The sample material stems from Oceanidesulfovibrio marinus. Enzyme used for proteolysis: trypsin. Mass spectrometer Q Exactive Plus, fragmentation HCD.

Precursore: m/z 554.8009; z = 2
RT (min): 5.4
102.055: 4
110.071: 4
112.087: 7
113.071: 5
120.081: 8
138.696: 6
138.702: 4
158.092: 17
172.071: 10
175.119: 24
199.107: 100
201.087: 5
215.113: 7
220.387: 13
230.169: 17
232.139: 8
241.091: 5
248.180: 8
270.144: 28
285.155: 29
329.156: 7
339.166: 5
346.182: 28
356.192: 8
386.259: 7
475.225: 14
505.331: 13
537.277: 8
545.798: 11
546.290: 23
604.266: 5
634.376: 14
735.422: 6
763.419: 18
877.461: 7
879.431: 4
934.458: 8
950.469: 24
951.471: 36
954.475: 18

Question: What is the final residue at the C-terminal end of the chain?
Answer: R (arginine).

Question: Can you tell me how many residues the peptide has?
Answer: Length: 7 residues.

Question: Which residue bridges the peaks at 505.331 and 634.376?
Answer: Gap 129.045: glutamate (E), residue mass 129.043.

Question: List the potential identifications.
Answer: FK[TMT6plex]EENGR
Confidence: confident

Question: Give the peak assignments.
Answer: 102.055 [Imm-E], 112.087 [Imm-R-NH3], 120.081 [Imm-F], 158.092 [y1-NH3], 175.119 [y1], 215.113 [y2-NH3], 230.169 [whole tag], 232.139 [y2], 329.156 [y3-NH3], 346.182 [y3], 475.225 [y4], 505.331 [b2], 545.798 [parent-H2O++], 546.290 [parent-NH3++], 604.266 [y5], 634.376 [b3], 735.422 [a4], 763.419 [b4], 877.461 [b5]

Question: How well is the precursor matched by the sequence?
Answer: Since the calculated m/z is 554.8011, the error works out to -0.3 ppm.

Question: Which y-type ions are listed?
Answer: y1, y2, y3, y4 and y5.

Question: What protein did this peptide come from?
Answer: Branched-chain amino acid ABC transporter substrate-binding protein (E8L03_05720, A0ABX6NFS6), residues 296 to 302; the same sequence is also encoded elsewhere (other genes: 1).

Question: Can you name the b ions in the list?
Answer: b2, b3, b4 and b5.